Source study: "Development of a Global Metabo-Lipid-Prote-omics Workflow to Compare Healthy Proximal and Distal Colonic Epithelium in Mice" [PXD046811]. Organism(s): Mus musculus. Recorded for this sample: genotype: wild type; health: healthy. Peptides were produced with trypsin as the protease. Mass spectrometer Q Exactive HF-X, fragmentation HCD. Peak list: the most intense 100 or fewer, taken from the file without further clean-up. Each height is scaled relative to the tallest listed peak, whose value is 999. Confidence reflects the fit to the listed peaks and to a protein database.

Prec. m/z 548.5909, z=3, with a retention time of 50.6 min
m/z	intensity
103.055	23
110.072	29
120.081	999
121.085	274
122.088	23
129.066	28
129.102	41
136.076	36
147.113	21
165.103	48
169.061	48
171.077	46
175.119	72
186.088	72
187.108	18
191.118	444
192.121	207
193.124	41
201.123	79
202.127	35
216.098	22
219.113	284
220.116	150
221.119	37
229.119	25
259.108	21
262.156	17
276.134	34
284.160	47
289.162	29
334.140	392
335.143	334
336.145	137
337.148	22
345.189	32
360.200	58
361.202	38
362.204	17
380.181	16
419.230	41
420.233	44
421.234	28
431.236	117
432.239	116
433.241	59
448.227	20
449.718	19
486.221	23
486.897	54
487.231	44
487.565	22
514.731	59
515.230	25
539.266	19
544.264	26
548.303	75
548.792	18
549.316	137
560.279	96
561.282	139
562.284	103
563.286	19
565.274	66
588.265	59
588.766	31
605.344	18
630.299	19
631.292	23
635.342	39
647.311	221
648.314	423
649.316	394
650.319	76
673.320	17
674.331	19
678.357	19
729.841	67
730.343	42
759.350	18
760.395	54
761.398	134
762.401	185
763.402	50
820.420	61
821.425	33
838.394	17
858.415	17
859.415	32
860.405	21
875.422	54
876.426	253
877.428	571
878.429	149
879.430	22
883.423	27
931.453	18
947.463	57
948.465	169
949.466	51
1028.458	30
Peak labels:
m/z 110.072: imm H
m/z 120.081: imm F
m/z 121.085: imm F M+1
m/z 122.088: imm F M+2
m/z 136.076: imm Y
m/z 169.061: b2-NH3
m/z 175.119: y1
m/z 186.088: b2
m/z 284.160: P[Oxidation]GL internal
m/z 334.140: GYP[Oxidation] internal
m/z 345.189: y3
m/z 380.181: y7 2+
m/z 486.221: y9 2+
m/z 486.897: y14 3+
m/z 487.231: y14 3+ M+1
m/z 487.565: y14 3+ M+2
m/z 514.731: y10 2+
m/z 515.230: y10 2+ M+1
m/z 565.274: y5
m/z 588.265: y11 2+
m/z 588.766: y11 2+ M+1
m/z 729.841: y14 2+
m/z 730.343: y14 2+ M+1
m/z 759.350: y7
m/z 1028.458: y10
Suggested sequence: GQP[Oxidation]GLFGPDGHGYP[Oxidation]GR 0.75; alternatively something unlisted 0.25
Neutral mass: 1642.751 Da